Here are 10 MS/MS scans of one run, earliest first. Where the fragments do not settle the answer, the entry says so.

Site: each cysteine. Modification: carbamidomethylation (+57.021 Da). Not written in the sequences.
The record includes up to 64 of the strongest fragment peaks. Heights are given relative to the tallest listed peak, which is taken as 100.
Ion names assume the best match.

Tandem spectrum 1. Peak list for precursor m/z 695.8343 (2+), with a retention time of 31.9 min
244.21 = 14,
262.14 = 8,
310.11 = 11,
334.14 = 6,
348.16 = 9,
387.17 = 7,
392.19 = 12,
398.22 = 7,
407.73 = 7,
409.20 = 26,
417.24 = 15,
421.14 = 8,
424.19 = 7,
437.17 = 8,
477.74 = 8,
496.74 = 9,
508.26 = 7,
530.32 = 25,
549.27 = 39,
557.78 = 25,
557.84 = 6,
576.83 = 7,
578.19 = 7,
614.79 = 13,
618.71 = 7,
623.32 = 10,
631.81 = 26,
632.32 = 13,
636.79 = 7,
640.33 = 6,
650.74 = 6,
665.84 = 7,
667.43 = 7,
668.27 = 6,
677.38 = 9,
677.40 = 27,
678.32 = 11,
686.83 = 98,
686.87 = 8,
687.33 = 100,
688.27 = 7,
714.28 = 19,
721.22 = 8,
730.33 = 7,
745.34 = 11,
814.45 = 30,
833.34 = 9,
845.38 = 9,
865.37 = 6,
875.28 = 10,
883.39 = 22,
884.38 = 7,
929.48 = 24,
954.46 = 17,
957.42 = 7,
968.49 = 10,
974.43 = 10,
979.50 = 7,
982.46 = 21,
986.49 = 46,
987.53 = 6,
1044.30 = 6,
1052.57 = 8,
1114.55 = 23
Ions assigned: y_3 +LER = 417.24; y_4 +L = 530.32; y_5 +F = 677.40; y_6 +H = 814.45; y_6²⁺ = 407.73; y_7 +D = 929.48; y_8 +G = 986.49; y_9 +Q = 1114.55; y_9²⁺ = 557.78; b_6 = 714.28; b_8 +FL = 974.43; y_8-H2O = 968.49; y_9-NH3²⁺ = 549.27; b_3-H2O = 387.17; p-H2O²⁺ = 686.83; p-NH3²⁺ = 687.33
Call: EFQGDHFLLER, 0.99

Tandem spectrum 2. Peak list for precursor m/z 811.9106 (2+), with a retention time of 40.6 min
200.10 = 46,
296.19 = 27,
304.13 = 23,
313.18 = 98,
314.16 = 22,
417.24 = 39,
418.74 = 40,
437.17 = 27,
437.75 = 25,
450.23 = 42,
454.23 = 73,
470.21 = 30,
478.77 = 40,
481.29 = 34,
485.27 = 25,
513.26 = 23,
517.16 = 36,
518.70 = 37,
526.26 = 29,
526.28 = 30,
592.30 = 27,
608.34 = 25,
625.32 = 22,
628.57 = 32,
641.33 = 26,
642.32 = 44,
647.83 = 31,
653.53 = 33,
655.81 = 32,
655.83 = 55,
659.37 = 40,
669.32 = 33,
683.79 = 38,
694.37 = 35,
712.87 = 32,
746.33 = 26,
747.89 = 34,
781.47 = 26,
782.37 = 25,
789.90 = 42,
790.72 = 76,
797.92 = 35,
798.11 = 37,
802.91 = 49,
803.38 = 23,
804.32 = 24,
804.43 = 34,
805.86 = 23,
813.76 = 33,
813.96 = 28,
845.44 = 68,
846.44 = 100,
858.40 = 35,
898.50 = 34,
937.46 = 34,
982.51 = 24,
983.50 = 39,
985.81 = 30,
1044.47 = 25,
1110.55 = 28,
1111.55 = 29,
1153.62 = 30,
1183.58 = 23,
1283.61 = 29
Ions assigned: y_3 +LER = 417.24; y_5 +LE = 659.37; y_6 +W = 845.44; y_7 +H = 982.51; y_8 +Q = 1110.55; y_10²⁺ +EA = 655.83; b_3 +AQL = 313.18; b_5 +EA = 513.26; b_6 +Q = 641.33; a_5 = 485.27; p-H2O²⁺ = 802.91; y_8 M+1 = 1111.55
Call: AQLEAQHWLELER, 0.99

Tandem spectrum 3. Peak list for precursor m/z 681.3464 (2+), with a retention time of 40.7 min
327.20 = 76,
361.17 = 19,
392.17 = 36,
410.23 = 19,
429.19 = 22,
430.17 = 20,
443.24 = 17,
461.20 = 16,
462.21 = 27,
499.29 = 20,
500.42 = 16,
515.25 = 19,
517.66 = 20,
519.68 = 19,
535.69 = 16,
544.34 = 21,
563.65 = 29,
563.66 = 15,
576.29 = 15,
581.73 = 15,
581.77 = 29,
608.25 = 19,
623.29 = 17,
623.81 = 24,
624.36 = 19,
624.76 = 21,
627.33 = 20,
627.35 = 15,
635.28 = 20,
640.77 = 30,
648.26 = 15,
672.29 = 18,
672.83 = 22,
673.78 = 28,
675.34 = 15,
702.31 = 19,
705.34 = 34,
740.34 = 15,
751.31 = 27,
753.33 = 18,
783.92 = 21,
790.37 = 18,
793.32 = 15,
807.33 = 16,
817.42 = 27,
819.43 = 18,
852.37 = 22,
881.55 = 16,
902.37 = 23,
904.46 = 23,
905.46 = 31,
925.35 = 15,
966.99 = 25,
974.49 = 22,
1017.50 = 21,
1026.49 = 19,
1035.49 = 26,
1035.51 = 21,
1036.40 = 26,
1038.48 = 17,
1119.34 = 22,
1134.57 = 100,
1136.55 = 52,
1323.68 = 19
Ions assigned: y_4 = 462.21; y_7 +LEL = 817.42; y_8 +S = 904.46; y_9 +M = 1035.51; y_10 +V = 1134.57; b_3 +VQV = 327.20; p-NH3²⁺ = 672.83; int LEDA = 429.19; int SLEL = 443.24
Call: VQVMSLELEDAK, 0.90

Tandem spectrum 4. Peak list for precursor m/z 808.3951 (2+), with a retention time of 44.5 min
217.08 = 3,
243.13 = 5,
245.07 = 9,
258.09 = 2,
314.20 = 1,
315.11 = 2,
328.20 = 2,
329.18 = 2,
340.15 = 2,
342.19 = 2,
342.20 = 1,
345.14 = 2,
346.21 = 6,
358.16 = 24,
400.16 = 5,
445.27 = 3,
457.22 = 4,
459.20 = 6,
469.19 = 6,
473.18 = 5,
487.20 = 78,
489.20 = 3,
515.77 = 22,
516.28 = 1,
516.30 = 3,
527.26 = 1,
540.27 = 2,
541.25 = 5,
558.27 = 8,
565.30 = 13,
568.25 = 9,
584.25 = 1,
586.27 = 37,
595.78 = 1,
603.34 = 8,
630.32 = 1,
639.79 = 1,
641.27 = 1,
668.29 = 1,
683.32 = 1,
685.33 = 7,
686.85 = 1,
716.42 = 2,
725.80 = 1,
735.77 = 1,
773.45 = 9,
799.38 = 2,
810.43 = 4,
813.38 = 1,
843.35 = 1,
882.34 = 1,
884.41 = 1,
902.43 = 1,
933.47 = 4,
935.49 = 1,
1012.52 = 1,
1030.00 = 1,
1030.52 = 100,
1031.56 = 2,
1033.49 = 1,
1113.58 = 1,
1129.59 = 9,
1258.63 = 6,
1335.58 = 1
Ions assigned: y_3 +QAK = 346.21; y_4 +V = 445.27; y_5 +A = 516.30; y_6 +S = 603.34; y_7 +L = 716.42; y_8 +G = 773.45; y_9 +C = 933.47; y_10 +P = 1030.52; y_10²⁺ = 515.77; y_11 +V = 1129.59; y_11²⁺ = 565.30; y_12 +E = 1258.63; b_2 +DE = 245.07; b_3 +L = 358.16; b_4 +E = 487.20; b_5 +V = 586.27; b_6 +P = 683.32; b_7 +C = 843.35; y_3-H2O = 328.20; y_3-NH3 = 329.18; y_10-H2O = 1012.52; b_3-H2O = 340.15; b_4-H2O = 469.19; b_5-H2O = 568.25; a_2 = 217.08; a_5 = 558.27; int PC = 258.09
Call: DELEVPCGLSAVQAK, 0.99

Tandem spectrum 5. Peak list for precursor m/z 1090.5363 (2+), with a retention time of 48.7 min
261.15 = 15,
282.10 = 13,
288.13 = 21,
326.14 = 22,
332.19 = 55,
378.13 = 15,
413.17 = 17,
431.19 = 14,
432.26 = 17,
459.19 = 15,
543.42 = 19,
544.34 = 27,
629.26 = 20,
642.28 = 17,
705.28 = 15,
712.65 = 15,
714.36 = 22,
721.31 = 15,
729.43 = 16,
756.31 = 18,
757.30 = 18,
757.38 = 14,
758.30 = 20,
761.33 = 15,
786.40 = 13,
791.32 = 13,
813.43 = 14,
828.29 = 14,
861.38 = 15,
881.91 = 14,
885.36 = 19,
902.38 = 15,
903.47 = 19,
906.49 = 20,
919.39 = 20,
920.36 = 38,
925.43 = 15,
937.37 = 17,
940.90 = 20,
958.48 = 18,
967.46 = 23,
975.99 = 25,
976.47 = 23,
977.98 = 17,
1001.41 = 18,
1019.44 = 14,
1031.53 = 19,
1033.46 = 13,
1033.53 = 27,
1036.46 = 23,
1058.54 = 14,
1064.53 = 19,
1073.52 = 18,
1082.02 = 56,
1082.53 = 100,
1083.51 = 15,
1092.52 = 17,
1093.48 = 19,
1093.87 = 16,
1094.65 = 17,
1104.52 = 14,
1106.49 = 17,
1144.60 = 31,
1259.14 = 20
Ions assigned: y_3 +ANK = 332.19; y_5 +LV = 544.34; y_8 +TEE = 903.47; y_9 +Q = 1031.53; y_18²⁺ = 975.99; b_5 = 431.19; b_10 = 1036.46; b_4-H2O = 326.14; b_5-H2O = 413.17; b_7-H2O = 642.28; b_8-NH3 = 757.30; b_9-H2O = 919.39; b_10-NH3 = 1019.44; p-NH3²⁺ = 1082.02; p-NH3²⁺ M+1 = 1082.53
Call: TQGGSQTNYVLQTEELVANK, 0.90

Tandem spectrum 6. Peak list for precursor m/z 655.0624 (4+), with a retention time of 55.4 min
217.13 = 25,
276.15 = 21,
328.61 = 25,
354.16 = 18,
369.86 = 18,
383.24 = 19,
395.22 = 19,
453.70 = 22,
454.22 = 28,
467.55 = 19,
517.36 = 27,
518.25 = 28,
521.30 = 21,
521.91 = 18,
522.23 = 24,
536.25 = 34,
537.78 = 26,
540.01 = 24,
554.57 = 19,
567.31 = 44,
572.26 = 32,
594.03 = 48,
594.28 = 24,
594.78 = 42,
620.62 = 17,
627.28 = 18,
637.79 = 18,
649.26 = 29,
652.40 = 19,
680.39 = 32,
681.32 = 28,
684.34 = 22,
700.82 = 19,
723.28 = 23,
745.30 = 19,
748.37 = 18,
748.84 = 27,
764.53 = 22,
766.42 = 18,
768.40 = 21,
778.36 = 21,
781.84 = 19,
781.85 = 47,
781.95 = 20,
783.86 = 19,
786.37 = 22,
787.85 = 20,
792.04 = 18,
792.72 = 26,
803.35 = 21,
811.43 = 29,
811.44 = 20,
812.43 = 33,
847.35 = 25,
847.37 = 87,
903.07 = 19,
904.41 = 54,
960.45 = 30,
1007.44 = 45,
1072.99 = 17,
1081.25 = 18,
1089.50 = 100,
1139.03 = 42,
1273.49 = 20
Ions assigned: y_5 = 681.32; y_9²⁺ = 572.26; y_12²⁺ +YQQ = 781.85; y_13²⁺ +M = 847.37; y_15²⁺ +LL = 960.45; y_19⁴⁺ = 594.03; b_7 = 811.43; y_10-H2O²⁺ = 627.28; a_2 = 217.13; y_19⁴⁺ M+1 = 594.28
Call: LMPVEQLLMYQQHTSHYDLDR, 0.90

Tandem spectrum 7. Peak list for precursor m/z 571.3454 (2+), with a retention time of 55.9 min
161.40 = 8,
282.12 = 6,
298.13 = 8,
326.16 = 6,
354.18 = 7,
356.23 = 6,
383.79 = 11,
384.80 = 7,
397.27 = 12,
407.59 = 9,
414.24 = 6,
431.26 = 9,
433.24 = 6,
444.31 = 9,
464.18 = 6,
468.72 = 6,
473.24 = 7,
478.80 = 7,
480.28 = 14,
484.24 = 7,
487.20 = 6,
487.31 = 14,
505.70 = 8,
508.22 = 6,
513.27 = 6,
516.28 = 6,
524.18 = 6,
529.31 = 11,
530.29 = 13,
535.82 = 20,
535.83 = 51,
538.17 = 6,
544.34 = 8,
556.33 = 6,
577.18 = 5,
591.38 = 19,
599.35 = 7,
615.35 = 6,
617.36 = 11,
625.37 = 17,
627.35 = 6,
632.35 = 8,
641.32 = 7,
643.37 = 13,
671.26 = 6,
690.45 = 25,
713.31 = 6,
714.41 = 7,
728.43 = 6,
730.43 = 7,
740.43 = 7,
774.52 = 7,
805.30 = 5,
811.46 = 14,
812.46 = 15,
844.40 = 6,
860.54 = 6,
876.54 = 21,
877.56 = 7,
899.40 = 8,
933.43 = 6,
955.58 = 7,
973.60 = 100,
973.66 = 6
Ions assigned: y_4 = 444.31; y_5 +F = 591.38; y_6 +V = 690.45; y_8 +SV = 876.54; y_9 +P = 973.60; y_9²⁺ = 487.31; y_10²⁺ +P = 535.83; b_8 = 811.46; y_9-H2O = 955.58; int VFLA = 431.26; int SVVF = 433.24; int PPSVV = 480.28; int PSVVF = 530.29; int PSVVFL = 643.37
Call: APPSVVFLALK, 0.99

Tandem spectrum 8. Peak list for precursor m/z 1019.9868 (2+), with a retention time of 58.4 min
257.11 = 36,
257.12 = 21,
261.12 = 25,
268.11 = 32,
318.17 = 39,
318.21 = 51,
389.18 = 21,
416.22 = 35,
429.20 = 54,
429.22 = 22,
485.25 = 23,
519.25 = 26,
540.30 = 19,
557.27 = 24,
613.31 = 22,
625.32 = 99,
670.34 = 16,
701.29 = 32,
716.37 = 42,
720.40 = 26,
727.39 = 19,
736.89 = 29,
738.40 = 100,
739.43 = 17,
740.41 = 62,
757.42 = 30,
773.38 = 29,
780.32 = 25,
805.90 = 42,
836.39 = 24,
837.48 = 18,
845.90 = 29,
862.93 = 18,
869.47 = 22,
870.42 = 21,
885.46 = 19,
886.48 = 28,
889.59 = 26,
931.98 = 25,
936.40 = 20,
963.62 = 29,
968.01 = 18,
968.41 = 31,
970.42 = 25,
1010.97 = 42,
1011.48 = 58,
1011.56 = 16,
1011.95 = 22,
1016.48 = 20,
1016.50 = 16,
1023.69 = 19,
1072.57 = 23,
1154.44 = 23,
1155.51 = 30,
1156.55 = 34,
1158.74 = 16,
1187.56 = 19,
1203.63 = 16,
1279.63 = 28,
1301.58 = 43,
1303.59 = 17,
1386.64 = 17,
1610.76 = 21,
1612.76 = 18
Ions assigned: y_9 = 968.41; y_12 +FSV = 1301.58; y_15 +PVL = 1610.76; y_15²⁺ = 805.90; b_4 = 429.22; b_6 +PV = 625.32; b_7 +L = 738.40; b_7-H2O = 720.40; b_13-NH3 = 1386.64; p-H2O²⁺ = 1010.97; p-NH3²⁺ = 1011.48
Call: TAQQPVLFSVMNSSEAAMK, 0.60

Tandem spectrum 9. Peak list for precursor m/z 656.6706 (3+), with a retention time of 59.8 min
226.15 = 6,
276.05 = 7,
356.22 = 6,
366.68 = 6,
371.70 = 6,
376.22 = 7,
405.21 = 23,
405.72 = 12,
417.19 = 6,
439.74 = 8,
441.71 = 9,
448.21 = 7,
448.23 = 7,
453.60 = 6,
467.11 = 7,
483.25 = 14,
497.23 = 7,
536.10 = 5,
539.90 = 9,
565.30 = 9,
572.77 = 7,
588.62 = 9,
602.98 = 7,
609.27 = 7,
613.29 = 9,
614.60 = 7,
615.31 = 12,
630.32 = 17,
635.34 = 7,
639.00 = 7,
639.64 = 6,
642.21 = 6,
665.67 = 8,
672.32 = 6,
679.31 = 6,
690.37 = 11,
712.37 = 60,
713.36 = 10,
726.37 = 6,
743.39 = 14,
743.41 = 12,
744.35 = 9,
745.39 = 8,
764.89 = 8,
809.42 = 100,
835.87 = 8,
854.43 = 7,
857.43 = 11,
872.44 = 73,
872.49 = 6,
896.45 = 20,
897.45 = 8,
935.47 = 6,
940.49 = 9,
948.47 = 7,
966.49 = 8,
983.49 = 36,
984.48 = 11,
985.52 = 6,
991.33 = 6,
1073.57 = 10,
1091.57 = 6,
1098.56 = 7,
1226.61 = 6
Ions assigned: y_4 = 565.30; y_5 +F = 712.37; y_6 +P = 809.42; y_6²⁺ = 405.21; y_7 +S = 896.45; y_8 +S = 983.49; y_12²⁺ = 743.39; b_2 +KP = 226.15; b_4 +EQ = 483.25; b_5 +F = 630.32; b_6 +L = 743.41; b_7 +E = 872.44; b_8 +I = 985.52; b_15²⁺ = 897.45; b_5-NH3 = 613.29; b_6-NH3 = 726.37; b_7-H2O = 854.43; int PEQFL = 615.31
Call: KPEQFLEISSPFLNYR, 0.99

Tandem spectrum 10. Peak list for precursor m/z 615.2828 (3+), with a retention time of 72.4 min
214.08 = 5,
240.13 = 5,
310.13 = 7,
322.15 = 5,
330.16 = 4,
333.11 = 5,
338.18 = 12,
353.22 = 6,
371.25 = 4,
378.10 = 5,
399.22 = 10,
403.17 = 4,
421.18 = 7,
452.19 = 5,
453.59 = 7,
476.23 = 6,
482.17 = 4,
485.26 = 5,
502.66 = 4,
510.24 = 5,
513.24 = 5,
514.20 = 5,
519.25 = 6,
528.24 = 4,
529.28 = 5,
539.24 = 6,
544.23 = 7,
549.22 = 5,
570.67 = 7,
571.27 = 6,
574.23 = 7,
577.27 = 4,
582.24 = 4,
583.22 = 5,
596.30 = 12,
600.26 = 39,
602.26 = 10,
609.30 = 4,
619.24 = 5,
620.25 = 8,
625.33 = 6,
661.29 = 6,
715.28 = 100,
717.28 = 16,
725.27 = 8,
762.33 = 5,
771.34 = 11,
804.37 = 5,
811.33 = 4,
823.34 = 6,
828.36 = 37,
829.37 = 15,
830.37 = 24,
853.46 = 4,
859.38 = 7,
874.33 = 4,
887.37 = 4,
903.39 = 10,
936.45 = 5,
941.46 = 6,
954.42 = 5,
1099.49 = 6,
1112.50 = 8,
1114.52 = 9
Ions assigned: y_2 +YR = 338.18; y_4 +MM = 600.26; y_5 +D = 715.28; y_6 +L = 828.36; y_7 +L = 941.46; y_9 +GN = 1112.50; b_3 +ACT = 333.11; b_6 +AQS = 619.24; b_9 +LGN = 903.39; y_3-NH3 = 452.19; y_4-NH3 = 583.22; y_6-NH3 = 811.33; y_8-H2O²⁺ = 519.25; b_5-H2O = 514.20; b_8-H2O = 771.34
Call: ACTAQSLGNLLDMMYR, 0.90

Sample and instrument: The sample: organism: Macaca fascicularis; material: sperm. Peptides were generated by digestion with trypsin. The experiment used timsTOF Pro as its mass spectrometer.